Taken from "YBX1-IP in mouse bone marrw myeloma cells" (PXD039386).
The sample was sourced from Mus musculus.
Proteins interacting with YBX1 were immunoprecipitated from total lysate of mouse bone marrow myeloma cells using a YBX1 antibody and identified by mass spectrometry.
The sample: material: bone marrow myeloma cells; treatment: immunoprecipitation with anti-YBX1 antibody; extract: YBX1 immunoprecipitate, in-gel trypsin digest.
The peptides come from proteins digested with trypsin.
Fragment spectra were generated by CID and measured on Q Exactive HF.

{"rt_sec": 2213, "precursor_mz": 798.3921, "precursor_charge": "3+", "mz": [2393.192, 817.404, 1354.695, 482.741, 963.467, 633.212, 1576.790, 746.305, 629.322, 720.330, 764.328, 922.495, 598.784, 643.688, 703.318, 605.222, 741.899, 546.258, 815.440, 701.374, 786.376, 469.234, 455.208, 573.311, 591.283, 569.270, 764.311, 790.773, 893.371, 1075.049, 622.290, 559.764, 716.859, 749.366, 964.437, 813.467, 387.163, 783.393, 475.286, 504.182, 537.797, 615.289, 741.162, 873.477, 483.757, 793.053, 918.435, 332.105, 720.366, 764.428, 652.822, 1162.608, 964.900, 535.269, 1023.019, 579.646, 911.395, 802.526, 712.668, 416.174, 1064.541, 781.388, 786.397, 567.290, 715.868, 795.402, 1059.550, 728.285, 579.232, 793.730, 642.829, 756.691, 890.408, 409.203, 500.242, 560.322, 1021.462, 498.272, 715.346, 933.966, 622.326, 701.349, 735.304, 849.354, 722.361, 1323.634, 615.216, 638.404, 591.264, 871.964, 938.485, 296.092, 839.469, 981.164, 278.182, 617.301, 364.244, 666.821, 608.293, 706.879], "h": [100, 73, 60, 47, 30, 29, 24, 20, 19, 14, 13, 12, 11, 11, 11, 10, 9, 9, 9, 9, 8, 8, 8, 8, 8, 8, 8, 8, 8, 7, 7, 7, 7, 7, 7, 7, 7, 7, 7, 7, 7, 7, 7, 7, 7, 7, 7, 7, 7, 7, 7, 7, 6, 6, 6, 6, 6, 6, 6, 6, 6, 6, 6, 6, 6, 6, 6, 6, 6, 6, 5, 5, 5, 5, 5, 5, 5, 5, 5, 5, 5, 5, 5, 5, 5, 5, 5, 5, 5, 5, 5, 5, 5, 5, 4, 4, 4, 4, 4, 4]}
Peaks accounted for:
720.366: y7
817.404: y8
409.203: y8^2+
482.741: y9^2+
629.322: y12^2+
1354.695: y13
741.899: y14^2+
815.440: y15^2+
871.964: y16^2+
922.495: y17^2+
1075.049: y19^2+
332.105: b3
764.311: b6
911.395: b7
617.301: b10^2+
715.346: b12^2+
1576.790: b13
703.318: y7-NH3
1023.019: y18-NH3^2+
633.212: b5-H2O
746.305: b6-H2O
893.371: b7-H2O
1021.462: b8-H2O
559.764: b9-H2O^2+
608.293: b10-H2O^2+
416.174: VDNS internal
Top candidate: EDSW[Dioxidation]TLFKPPPVFPVDNSSAK 0.90
Modifications: dioxidation on W4
Formula: C110H161N25O35
Monoisotopic mass: 2392.1587 Da
Intensity explained: 40%
Backbone bonds with an ion: 12 of 20
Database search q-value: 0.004
From protein: FMR1-interacting protein NUFIP2 (Nufip2, Q5F2E7)
Location: 331-351
Neutral mass: 2392.154 Da